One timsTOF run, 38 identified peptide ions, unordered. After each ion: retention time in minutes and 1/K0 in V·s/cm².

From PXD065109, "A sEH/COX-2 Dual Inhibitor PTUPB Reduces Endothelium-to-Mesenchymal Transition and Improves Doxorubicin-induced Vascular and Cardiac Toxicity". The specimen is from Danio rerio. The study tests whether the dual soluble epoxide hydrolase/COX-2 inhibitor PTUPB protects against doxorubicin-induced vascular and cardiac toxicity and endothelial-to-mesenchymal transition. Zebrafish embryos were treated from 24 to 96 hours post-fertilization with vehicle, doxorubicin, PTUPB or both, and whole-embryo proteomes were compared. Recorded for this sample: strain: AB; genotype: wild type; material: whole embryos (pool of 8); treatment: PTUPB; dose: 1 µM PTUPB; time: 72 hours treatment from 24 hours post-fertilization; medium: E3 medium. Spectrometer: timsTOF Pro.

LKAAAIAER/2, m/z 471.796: 22.5 min, 1/K0 0.804
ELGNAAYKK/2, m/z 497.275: 18.7 min, 1/K0 0.803
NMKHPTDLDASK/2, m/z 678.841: 20.1 min, 1/K0 0.937
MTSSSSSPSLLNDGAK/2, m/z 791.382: 29.3 min, 1/K0 0.998
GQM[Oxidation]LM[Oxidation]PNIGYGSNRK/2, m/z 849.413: 27.6 min, 1/K0 1.029
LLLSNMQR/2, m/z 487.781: 33.5 min, 1/K0 0.809
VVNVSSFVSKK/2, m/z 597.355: 32.4 min, 1/K0 0.885
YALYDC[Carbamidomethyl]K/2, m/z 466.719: 26.8 min, 1/K0 0.769
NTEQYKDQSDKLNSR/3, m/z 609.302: 19.6 min, 1/K0 0.838
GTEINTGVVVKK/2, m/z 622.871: 25.9 min, 1/K0 0.930
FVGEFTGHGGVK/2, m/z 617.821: 28.4 min, 1/K0 0.909
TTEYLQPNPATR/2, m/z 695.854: 28.1 min, 1/K0 0.938
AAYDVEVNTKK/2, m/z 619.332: 23.6 min, 1/K0 0.927
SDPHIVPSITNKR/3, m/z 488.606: 27.3 min, 1/K0 0.783
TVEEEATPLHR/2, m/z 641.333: 24.0 min, 1/K0 0.911
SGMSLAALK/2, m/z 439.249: 35.0 min, 1/K0 0.762
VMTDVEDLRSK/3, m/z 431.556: 27.7 min, 1/K0 0.741
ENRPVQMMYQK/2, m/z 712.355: 26.1 min, 1/K0 0.942
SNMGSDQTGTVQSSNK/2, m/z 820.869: 19.0 min, 1/K0 0.986
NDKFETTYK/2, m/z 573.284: 22.0 min, 1/K0 0.864
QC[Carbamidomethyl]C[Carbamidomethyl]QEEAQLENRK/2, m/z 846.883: 20.9 min, 1/K0 1.029
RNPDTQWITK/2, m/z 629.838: 27.2 min, 1/K0 0.875
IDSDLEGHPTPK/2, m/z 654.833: 23.4 min, 1/K0 0.931
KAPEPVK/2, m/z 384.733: 14.2 min, 1/K0 0.757
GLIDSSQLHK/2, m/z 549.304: 27.7 min, 1/K0 0.866
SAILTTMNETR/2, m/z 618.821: 31.8 min, 1/K0 0.888
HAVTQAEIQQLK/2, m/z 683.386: 27.3 min, 1/K0 0.935
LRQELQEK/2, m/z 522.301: 18.9 min, 1/K0 0.837
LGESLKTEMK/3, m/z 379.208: 25.9 min, 1/K0 0.742
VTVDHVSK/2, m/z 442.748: 18.5 min, 1/K0 0.776
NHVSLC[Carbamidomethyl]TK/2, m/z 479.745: 19.1 min, 1/K0 0.792
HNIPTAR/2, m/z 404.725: 17.7 min, 1/K0 0.755
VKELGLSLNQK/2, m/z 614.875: 31.7 min, 1/K0 0.903
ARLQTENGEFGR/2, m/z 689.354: 23.7 min, 1/K0 0.948
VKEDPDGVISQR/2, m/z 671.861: 24.2 min, 1/K0 0.943
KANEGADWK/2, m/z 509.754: 17.9 min, 1/K0 0.805
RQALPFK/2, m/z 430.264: 26.1 min, 1/K0 0.757
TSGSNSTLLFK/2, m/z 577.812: 33.8 min, 1/K0 0.854